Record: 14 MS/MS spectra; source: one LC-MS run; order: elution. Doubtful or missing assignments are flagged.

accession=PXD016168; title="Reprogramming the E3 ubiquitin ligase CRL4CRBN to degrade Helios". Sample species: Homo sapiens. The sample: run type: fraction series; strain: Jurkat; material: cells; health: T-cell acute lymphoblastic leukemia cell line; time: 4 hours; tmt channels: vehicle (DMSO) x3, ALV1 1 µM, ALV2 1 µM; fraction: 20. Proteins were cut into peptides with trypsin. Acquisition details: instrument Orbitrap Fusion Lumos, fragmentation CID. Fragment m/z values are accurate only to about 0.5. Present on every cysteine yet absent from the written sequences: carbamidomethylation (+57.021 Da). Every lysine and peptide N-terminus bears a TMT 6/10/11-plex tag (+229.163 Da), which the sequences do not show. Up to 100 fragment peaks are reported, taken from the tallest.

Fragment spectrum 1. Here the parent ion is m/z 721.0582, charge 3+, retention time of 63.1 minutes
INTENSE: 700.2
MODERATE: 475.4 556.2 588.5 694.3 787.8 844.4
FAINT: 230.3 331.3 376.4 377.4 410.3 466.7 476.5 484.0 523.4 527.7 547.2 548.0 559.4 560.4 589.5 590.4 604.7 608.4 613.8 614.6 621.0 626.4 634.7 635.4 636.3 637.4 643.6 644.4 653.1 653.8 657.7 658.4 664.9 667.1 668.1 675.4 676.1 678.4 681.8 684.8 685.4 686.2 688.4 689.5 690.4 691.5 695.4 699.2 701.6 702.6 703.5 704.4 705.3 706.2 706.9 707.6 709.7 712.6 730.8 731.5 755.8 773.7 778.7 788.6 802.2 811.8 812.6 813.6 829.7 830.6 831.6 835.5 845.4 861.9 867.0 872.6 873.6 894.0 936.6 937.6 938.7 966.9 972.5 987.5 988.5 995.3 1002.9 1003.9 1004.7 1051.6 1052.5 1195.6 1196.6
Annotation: [(376.4, "y1"), (475.4, "y2"), (588.5, "y3"), (701.6, "y4"), (829.7, "y5"), (484.0, "y6(2+)"), (556.2, "y8(2+)"), (613.8, "y9(2+)"), (559.4, "b3"), (936.6, "b6"), (1051.6, "b7"), (667.1, "b10(2+)"), (730.8, "b11(2+)"), (787.8, "b12(2+)"), (844.4, "b13(2+)"), (812.6, "y5-NH3"), (688.4, "b4-H2O"), (377.4, "y1+i"), (476.5, "y2+i"), (589.5, "y3+i"), (702.6, "y4+i"), (813.6, "y5-NH3+i")]
Top candidate: TVEM[Oxidation]TEN[Deamidated]GSHQLIVK
Reliability: 0.95
Calculated monoisotopic mass: 2160.1502 Da
Precursor mass error: +1.2 ppm
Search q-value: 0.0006
Neutral mass: 2160.153 Da

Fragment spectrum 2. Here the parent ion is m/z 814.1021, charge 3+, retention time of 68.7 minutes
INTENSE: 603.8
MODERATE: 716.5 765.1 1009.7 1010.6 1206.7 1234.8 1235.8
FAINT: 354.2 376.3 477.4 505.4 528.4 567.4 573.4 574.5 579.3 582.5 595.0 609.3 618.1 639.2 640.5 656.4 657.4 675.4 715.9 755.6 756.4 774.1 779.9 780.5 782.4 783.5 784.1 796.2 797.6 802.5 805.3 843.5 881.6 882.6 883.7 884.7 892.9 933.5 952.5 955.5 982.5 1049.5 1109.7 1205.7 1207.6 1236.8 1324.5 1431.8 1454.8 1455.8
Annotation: [(640.5, "y3"), (755.6, "y4"), (1206.7, "y8"), (603.8, "y8(2+)"), (1431.8, "y11"), (716.5, "y11(2+)"), (780.5, "y12(2+)"), (892.9, "y14(2+)"), (528.4, "b3"), (656.4, "b4"), (881.6, "b6"), (1009.7, "b7"), (505.4, "b7(2+)"), (582.5, "b9(2+)"), (1234.8, "b10"), (618.1, "b10(2+)"), (843.5, "b14(2+)"), (756.4, "y4+i"), (882.6, "b6+i"), (1010.6, "b7+i"), (1207.6, "y8+i"), (1235.8, "b10+i")]
Top candidate: IGQQPQQPGAPPQ[Deamidated]QDYTK
Reliability: 0.60
Lower-ranked matches: IGQQPQQPGAPPQQ[Deamidated]DYTK, 0.35
The fragments leave the site open.
Neutral mass: 2439.284 Da

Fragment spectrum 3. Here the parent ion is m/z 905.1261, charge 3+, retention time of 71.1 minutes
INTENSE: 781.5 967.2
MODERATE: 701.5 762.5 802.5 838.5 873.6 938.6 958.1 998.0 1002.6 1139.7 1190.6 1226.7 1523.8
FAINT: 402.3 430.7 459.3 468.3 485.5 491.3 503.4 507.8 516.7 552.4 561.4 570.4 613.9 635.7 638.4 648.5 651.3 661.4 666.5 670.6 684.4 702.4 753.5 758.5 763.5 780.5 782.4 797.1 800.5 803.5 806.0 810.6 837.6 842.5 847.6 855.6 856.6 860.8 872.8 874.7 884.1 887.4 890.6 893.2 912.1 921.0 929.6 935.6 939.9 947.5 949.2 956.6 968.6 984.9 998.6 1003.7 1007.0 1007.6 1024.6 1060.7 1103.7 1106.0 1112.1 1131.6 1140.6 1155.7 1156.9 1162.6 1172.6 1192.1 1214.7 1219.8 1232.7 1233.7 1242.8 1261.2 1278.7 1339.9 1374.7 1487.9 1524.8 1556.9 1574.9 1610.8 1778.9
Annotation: [(491.3, "y4"), (701.5, "y6"), (802.5, "y7"), (873.6, "y8"), (1002.6, "y9"), (1139.7, "y10"), (570.4, "y10(2+)"), (1226.7, "y11"), (613.9, "y11(2+)"), (1339.9, "y12"), (670.6, "y12(2+)"), (1523.8, "y14"), (762.5, "y14(2+)"), (1610.8, "y15"), (806.0, "y15(2+)"), (1778.9, "y17"), (938.6, "y18(2+)"), (967.2, "y19(2+)"), (1024.6, "y20(2+)"), (1192.1, "y23(2+)"), (402.3, "b2"), (503.4, "b3"), (666.5, "b4"), (781.5, "b5"), (838.5, "b6"), (935.6, "b7"), (1103.7, "b9"), (1190.6, "b10"), (1374.7, "b12"), (1487.9, "b13"), (1574.9, "b14"), (921.0, "b16(2+)"), (956.6, "b17(2+)"), (1007.0, "b18(2+)"), (1155.7, "b21(2+)"), (1219.8, "b22(2+)"), (684.4, "y6-NH3"), (855.6, "y8-H2O"), (958.1, "y19-H2O(2+)"), (648.5, "b4-H2O"), (1556.9, "b14-H2O"), (847.6, "b15-H2O(2+)"), (998.0, "b18-H2O(2+)"), (1162.6, "a10"), (702.4, "y6+i"), (782.4, "b5+i"), (803.5, "y7+i"), (874.7, "y8+i"), (1003.7, "y9+i"), (1140.6, "y10+i"), (1524.8, "y14+i")]
Top candidate: TATYN[Deamidated]GPPASPSLSHEATPLSQTR
Reliability: 0.99
Calculated monoisotopic mass: 2712.3558 Da
Precursor mass error: +0.3 ppm
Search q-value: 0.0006
Neutral mass: 2712.356 Da

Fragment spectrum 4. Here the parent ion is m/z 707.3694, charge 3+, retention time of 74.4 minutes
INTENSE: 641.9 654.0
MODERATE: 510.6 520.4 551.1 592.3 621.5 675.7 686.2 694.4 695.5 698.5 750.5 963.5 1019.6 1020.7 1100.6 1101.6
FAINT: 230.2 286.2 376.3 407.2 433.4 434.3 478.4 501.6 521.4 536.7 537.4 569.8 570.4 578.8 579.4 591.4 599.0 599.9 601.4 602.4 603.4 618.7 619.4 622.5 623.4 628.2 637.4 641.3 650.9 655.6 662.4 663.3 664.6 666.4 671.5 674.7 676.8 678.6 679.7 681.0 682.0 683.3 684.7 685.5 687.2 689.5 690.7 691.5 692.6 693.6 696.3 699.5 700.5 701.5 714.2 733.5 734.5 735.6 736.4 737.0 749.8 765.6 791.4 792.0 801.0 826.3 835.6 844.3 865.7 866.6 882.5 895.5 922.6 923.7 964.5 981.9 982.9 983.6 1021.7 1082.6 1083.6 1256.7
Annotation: [(376.3, "y1"), (433.4, "y2"), (520.4, "y3"), (621.5, "y4"), (734.5, "y5"), (865.7, "y6"), (922.6, "y7"), (1019.6, "y8"), (510.6, "y8(2+)"), (478.4, "b2"), (694.4, "b4"), (963.5, "b7"), (1100.6, "b8"), (551.1, "b8(2+)"), (628.2, "b10(2+)"), (693.6, "b11(2+)"), (603.4, "y4-H2O"), (1082.6, "b8-H2O"), (537.4, "a3"), (434.3, "y2+i"), (521.4, "y3+i"), (622.5, "y4+i"), (923.7, "y7+i"), (964.5, "b7+i")]
Top candidate: TFSEPGDHPGMLTSGK as its M+1 isotope
Reliability: 0.99
Calculated monoisotopic mass: 2118.0821 Da
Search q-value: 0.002
Neutral mass: 2119.086 Da (M+1 peak)

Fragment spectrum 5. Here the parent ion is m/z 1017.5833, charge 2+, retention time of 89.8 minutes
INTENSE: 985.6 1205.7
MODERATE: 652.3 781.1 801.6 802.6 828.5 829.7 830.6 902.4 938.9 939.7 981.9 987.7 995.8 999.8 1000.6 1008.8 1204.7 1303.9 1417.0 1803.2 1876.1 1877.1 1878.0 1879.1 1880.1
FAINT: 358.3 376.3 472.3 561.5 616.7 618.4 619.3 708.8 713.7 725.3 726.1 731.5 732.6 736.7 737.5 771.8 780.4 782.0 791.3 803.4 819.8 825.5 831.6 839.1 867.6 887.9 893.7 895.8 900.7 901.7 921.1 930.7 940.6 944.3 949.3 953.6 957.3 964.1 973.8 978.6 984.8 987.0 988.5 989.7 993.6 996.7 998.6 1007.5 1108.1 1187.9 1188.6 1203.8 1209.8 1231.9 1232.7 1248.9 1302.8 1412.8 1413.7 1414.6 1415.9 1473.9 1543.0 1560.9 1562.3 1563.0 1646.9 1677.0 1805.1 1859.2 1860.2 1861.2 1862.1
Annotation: [(561.5, "y5"), (618.4, "y6"), (731.5, "y7"), (802.6, "y8"), (1204.7, "y12"), (358.3, "b1"), (472.3, "b2"), (829.7, "b3"), (1231.9, "b7"), (1302.8, "b8"), (652.3, "b8(2+)"), (1415.9, "b9"), (708.8, "b9(2+)"), (901.7, "b13(2+)"), (1859.2, "b14"), (713.7, "y7-H2O"), (989.7, "y10-NH3"), (1543.0, "b11-NH3"), (801.6, "a3"), (999.8, "a5"), (1203.8, "a7"), (732.6, "y7+i"), (803.4, "y8+i")]
Top candidate: QNKPTGFALGSIEGR as its M+1 isotope
Reliability: 0.98
Calculated monoisotopic mass: 2032.1471 Da
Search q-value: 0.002
Neutral mass: 2033.152 Da (M+1 peak)

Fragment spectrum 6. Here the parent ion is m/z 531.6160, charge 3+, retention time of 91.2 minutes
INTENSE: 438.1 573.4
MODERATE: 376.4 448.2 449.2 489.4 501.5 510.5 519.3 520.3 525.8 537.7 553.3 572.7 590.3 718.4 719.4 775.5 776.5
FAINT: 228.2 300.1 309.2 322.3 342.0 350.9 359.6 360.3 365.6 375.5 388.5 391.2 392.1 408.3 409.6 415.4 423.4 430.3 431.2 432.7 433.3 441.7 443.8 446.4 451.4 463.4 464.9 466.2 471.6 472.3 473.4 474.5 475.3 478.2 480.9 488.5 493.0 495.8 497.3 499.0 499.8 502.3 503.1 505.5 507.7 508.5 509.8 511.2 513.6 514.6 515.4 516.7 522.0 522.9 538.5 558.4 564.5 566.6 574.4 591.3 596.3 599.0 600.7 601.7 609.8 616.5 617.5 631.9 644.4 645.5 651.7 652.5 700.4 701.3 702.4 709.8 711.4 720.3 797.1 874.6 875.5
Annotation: [(391.2, "y3"), (448.2, "y4"), (519.3, "y5"), (590.3, "y6"), (718.4, "y7"), (515.4, "b3"), (644.4, "b4"), (775.5, "b5"), (874.6, "b6"), (438.1, "b6(2+)"), (537.7, "b8(2+)"), (572.7, "b9(2+)"), (601.7, "b10(2+)"), (430.3, "y4-H2O")]
Top candidate: TALEMVQAAGTDR as its M+1 isotope
Reliability: 0.98
Calculated monoisotopic mass: 1590.8238 Da
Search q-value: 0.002
Neutral mass: 1591.826 Da (M+1 peak)

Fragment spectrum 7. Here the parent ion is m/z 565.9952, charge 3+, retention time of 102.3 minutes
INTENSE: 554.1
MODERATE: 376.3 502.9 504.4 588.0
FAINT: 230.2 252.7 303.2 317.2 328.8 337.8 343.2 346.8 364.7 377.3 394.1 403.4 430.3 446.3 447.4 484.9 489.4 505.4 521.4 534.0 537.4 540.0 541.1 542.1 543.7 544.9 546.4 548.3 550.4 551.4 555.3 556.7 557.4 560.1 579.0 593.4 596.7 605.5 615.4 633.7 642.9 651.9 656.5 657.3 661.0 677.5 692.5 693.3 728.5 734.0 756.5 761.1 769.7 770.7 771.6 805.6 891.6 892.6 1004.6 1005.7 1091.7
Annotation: [(376.3, "y1"), (504.4, "y2"), (605.5, "y3"), (692.5, "y4"), (346.8, "y4(2+)"), (403.4, "y5(2+)"), (728.5, "b5"), (891.6, "b6"), (446.3, "b6(2+)"), (1004.6, "b7"), (502.9, "b7(2+)"), (546.4, "b8(2+)"), (661.0, "b10(2+)"), (537.4, "b8-H2O(2+)"), (588.0, "b9-H2O(2+)"), (651.9, "b10-H2O(2+)"), (560.1, "parent-H2O(3+)"), (377.3, "y1+i"), (505.4, "y2+i"), (693.3, "y4+i"), (892.6, "b6+i"), (1005.7, "b7+i")]
Top candidate: GNN[Deamidated]VLYISTQK
Reliability: 0.50
Lower-ranked matches: GN[Deamidated]NVLYISTQK, 0.45
The fragments leave the site open.
Neutral mass: 1694.964 Da

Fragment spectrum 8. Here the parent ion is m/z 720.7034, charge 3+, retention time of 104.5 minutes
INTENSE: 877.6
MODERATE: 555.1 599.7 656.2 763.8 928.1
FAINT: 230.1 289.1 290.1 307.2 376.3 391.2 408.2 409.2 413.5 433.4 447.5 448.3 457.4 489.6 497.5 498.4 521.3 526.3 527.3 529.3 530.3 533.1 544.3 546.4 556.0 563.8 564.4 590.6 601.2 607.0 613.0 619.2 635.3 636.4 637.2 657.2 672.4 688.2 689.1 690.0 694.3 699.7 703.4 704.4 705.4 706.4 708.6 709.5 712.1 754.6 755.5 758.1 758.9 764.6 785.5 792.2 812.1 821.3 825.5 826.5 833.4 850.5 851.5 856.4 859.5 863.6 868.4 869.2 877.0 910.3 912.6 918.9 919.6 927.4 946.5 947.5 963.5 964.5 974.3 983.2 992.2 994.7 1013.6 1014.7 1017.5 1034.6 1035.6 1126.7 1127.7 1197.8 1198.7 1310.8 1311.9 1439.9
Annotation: [(307.2, "y2"), (408.2, "y3"), (521.3, "y4"), (635.3, "y5"), (850.5, "y7"), (963.5, "y8"), (1034.6, "y9"), (529.3, "b4"), (825.5, "b7"), (1126.7, "b10"), (1197.8, "b11"), (599.7, "b11(2+)"), (1310.8, "b12"), (656.2, "b12(2+)"), (763.8, "b14(2+)"), (877.0, "b16(2+)"), (289.1, "y2-H2O"), (290.1, "y2-NH3"), (555.1, "b10-H2O(2+)"), (918.9, "b17-H2O(2+) or b17-NH3(2+)"), (409.2, "y3+i"), (636.4, "y5+i"), (826.5, "b7+i")]
Top candidate: GAGNPQASTLALQSNITQC
Reliability: 0.90
Calculated monoisotopic mass: 2159.0844 Da
Precursor mass error: +1.8 ppm
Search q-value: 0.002
Neutral mass: 2159.088 Da

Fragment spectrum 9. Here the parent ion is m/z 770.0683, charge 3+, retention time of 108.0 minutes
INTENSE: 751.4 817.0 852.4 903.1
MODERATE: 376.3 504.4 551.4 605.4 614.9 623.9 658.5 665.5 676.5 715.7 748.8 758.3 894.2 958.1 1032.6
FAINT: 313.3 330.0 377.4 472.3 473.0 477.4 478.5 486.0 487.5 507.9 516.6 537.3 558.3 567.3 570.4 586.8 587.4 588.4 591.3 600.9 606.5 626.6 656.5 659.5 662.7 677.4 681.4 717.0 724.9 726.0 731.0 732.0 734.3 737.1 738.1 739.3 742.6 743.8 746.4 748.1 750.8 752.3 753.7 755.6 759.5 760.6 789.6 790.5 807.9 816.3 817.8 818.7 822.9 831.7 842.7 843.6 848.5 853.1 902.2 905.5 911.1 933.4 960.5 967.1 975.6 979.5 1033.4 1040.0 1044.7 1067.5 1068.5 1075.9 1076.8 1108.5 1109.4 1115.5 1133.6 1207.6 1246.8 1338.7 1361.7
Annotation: [(376.3, "y1"), (504.4, "y2"), (605.4, "y3"), (676.5, "y4"), (789.6, "y5"), (933.4, "b6"), (1032.6, "b7"), (1133.6, "b8"), (567.3, "b8(2+)"), (623.9, "b9(2+)"), (1361.7, "b10"), (681.4, "b10(2+)"), (724.9, "b11(2+)"), (817.0, "b13(2+)"), (852.4, "b14(2+)"), (903.1, "b15(2+)"), (587.4, "y3-H2O"), (658.5, "y4-H2O"), (1115.5, "b8-H2O"), (614.9, "b9-H2O(2+)"), (751.4, "b12-H2O(2+)"), (894.2, "b15-H2O(2+)"), (958.1, "b16-H2O(2+)"), (377.4, "y1+i"), (606.5, "y3+i"), (677.4, "y4+i"), (790.5, "y5+i")]
Top candidate: DQ[Deamidated]TDDQVTIDSALATQK
Reliability: 0.50
Lower-ranked matches: DQTDDQ[Deamidated]VTIDSALATQK, 0.40
The fragments leave the site open.
Neutral mass: 2307.183 Da

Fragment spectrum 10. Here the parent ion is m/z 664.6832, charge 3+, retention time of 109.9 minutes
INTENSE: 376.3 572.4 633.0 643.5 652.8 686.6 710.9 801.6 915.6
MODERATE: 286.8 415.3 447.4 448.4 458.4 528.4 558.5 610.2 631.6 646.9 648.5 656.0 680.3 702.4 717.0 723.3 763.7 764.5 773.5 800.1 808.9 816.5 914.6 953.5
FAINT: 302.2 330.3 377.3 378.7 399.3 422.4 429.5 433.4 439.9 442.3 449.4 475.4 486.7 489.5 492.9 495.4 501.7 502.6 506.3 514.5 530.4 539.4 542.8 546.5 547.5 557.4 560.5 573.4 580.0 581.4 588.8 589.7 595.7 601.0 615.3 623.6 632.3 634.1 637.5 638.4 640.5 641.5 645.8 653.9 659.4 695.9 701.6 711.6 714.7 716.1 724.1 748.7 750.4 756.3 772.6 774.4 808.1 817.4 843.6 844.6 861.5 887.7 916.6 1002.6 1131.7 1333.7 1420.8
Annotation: [(376.3, "y1"), (475.4, "y2"), (572.4, "y3"), (286.8, "y3(2+)"), (659.4, "y4"), (330.3, "y4(2+)"), (861.5, "y6"), (539.4, "y8(2+)"), (588.8, "y9(2+)"), (816.5, "b5"), (915.6, "b6"), (1002.6, "b7"), (501.7, "b7(2+)"), (1131.7, "b8"), (610.2, "b9(2+)"), (1333.7, "b10"), (1420.8, "b11"), (710.9, "b11(2+)"), (808.9, "b13(2+)"), (843.6, "y6-H2O"), (580.0, "y9-H2O(2+)"), (492.9, "b7-H2O(2+)"), (557.4, "b8-H2O(2+)"), (601.0, "b9-H2O(2+)"), (750.4, "b12-H2O(2+)"), (800.1, "b13-H2O(2+)"), (632.3, "a3"), (458.4, "y2-NH3 or b6(2+)"), (377.3, "y1+i"), (573.4, "y3+i"), (844.6, "y6-H2O+i"), (916.6, "b6+i")]
Top candidate: EWN[Deamidated]GVVSESDSPVK
Reliability: 0.90
Calculated monoisotopic mass: 1991.0253 Da
Precursor mass error: +1.2 ppm
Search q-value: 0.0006
Neutral mass: 1991.028 Da

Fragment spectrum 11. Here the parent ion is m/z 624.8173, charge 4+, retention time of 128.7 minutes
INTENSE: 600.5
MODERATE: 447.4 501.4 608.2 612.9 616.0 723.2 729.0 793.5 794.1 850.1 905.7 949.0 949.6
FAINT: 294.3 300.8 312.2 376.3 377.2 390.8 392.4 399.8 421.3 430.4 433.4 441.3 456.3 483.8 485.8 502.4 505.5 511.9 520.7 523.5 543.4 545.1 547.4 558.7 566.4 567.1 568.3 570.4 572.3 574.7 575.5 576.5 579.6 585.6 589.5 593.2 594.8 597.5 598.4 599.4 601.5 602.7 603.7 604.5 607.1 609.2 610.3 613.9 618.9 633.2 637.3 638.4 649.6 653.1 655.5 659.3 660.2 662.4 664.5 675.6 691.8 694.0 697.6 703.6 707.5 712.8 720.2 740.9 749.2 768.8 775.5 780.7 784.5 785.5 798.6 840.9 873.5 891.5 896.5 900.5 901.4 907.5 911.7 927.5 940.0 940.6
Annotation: [(312.2, "y2"), (543.4, "y8(2+)"), (608.2, "y9(2+)"), (664.5, "y10(2+)"), (729.0, "y11(2+)"), (793.5, "y12(2+)"), (850.1, "y13(2+)"), (900.5, "y14(2+)"), (430.4, "b2"), (501.4, "b3"), (600.5, "b4"), (798.6, "b6"), (911.7, "b7"), (784.5, "y12-H2O(2+)"), (940.0, "y15-H2O(2+)"), (502.4, "b3+i"), (601.5, "b4+i")]
Top candidate: SLAVPTIEELEDEEERN[Deamidated]HR
Reliability: 0.98
Calculated monoisotopic mass: 2495.2343 Da
Precursor mass error: +2.3 ppm
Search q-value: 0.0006
Neutral mass: 2495.240 Da

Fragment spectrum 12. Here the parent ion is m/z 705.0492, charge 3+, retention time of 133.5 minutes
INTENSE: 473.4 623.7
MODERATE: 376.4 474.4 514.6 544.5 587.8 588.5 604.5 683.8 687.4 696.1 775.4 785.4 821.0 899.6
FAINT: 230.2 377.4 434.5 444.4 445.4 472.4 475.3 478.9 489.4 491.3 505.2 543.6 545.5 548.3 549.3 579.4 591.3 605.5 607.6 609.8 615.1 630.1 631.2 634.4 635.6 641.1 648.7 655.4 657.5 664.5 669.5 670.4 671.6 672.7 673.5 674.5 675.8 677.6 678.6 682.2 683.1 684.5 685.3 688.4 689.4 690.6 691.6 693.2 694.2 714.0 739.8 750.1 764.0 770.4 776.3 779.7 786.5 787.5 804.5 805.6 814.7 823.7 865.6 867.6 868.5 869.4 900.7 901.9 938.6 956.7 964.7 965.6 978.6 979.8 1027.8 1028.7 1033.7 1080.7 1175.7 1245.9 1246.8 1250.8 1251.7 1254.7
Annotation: [(376.4, "y1"), (473.4, "y2"), (867.6, "y5"), (543.6, "y7(2+)"), (673.5, "b5"), (899.6, "b7"), (956.7, "b8"), (478.9, "b8(2+)"), (1027.8, "b9"), (514.6, "b9(2+)"), (587.8, "b10(2+)"), (1245.9, "b11"), (623.7, "b11(2+)"), (687.4, "y4-NH3"), (696.1, "b12-H2O(2+)"), (544.5, "y3 or b4"), (785.4, "y12(2+) or b13(2+)"), (377.4, "y1+i"), (474.4, "y2+i"), (674.5, "b5+i"), (688.4, "y4-NH3+i")]
Top candidate: AGSVELLGAM[Oxidation]AYCAPK as its M+1 isotope
Reliability: 0.99
Calculated monoisotopic mass: 2111.1161 Da
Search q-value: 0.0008
Neutral mass: 2112.126 Da (M+1 peak)

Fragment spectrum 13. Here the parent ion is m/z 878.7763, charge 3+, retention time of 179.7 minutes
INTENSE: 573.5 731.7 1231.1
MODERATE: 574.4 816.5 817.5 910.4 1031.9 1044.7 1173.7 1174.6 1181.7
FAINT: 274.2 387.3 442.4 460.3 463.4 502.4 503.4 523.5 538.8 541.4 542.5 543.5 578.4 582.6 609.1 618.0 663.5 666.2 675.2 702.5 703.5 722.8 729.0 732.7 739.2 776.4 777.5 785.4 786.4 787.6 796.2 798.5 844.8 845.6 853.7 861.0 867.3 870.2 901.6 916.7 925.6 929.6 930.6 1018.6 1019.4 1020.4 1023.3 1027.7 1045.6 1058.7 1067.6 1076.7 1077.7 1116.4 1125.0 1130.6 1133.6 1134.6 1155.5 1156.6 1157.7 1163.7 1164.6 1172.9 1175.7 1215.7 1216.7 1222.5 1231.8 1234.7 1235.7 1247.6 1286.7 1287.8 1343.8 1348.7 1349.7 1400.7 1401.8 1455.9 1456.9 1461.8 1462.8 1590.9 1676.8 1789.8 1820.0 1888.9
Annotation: [(387.3, "y3"), (502.4, "y4"), (702.5, "y6"), (816.5, "y7"), (1044.7, "y9"), (1173.7, "y10"), (1286.7, "y11"), (925.6, "y17(2+)"), (460.3, "b2"), (1076.7, "b8"), (1163.7, "b9"), (1234.7, "b10"), (1348.7, "b11"), (675.2, "b11(2+)"), (1461.8, "b12"), (731.7, "b12(2+)"), (1590.9, "b13"), (796.2, "b13(2+)"), (910.4, "b15(2+)"), (1231.1, "b21(2+)"), (798.5, "y7-H2O"), (1156.6, "y10-NH3"), (442.4, "b2-H2O"), (1216.7, "b10-H2O"), (573.5, "y5 or b3"), (929.6, "y8 or b7"), (1031.9, "y19(2+) or b17(2+)"), (503.4, "y4+i"), (703.5, "y6+i"), (817.5, "y7+i"), (1045.6, "y9+i"), (1077.7, "b8+i"), (1157.7, "y10-NH3+i"), (1164.6, "b9+i"), (1174.6, "y10+i"), (1349.7, "b11+i")]
Top candidate: ETLPDSGFSANIEDINEADLVR
Reliability: 0.99
Calculated monoisotopic mass: 2633.3023 Da
Precursor mass error: +1.8 ppm
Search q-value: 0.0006
Neutral mass: 2633.307 Da

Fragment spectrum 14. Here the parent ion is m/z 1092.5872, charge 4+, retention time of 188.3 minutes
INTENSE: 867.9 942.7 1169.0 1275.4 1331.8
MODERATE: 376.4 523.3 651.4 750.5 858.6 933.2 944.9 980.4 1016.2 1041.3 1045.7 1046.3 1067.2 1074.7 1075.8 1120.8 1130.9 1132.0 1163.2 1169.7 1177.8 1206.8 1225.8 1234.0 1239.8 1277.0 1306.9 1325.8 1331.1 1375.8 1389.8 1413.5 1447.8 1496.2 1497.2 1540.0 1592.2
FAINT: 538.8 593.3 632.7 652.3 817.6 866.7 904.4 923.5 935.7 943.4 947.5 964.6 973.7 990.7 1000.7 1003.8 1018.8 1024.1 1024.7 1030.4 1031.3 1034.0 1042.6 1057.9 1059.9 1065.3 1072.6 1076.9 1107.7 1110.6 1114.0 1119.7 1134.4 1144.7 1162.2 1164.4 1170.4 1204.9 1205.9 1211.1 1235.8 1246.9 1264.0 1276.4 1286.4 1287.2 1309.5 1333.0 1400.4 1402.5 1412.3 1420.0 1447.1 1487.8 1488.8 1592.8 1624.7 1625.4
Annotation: [(376.4, "y1"), (523.3, "y2"), (651.4, "y3"), (750.5, "y4"), (1065.3, "y18(2+)"), (1447.8, "y25(2+)"), (1375.8, "b10"), (1169.0, "b19(2+)"), (1225.8, "b20(2+)"), (1275.4, "b21(2+)"), (1333.0, "b22(2+)"), (1331.8, "y23-H2O(2+)"), (1119.7, "y8 or b18(2+)"), (652.3, "y3+i")]
Top candidate: MDVLQFLEGIPVDEN[Deamidated]AVHVLVDNNGQGLGQALVQFK as its M+1 isotope
Reliability: 0.55
Lower-ranked matches: MDVLQFLEGIPVDENAVHVLVDNN[Deamidated]GQGLGQALVQFK as its M+1 isotope, 0.15; MDVLQFLEGIPVDENAVHVLVDN[Deamidated]NGQGLGQALVQFK as its M+1 isotope, 0.10
Neutral mass: 4366.320 Da (M+1 peak)